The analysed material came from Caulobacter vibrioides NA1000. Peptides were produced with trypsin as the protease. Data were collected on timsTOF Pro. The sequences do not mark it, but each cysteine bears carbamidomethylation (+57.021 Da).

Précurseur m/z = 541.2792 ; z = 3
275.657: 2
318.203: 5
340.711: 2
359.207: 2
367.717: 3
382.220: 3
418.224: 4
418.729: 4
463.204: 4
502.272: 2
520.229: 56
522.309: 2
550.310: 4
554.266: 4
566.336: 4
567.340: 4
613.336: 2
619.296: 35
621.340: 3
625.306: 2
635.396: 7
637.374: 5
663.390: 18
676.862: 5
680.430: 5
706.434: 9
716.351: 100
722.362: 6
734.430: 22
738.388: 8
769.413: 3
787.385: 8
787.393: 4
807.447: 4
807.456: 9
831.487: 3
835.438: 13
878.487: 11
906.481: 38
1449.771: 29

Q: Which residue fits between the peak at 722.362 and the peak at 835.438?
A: Difference 113.076, in line with leucine or isoleucine (L/I) (residue mass 113.084).

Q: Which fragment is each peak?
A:
463.204	y4
520.229	y5 +G
619.296	y6 +V
716.351	y7 +P
787.385	y8 +A
676.862	y13²⁺
1449.771	y14 +P
554.266	b5
722.362	b7 +PA
835.438	b8 +L
418.224	b8²⁺
906.481	b9 +A
502.272	b10²⁺ +P
807.447	a8
878.487	a9
382.220	int. PQR
550.310	int. PQRPA
663.390	int. PQRPAL
418.729	b8²⁺ 13C

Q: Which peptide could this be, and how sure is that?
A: GDPQRPALAPVGCAGR
Confidence: 99%

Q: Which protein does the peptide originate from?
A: Lon endopeptidase-related protein (CCNA_00108, A0A0H3C586), residues 67 to 82.

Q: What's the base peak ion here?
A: m/z 716.351 is y7: the last 7 residues (PVGCAGR), charge 1+.

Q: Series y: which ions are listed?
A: y4, y5, y6, y7, y8, y13 and y14.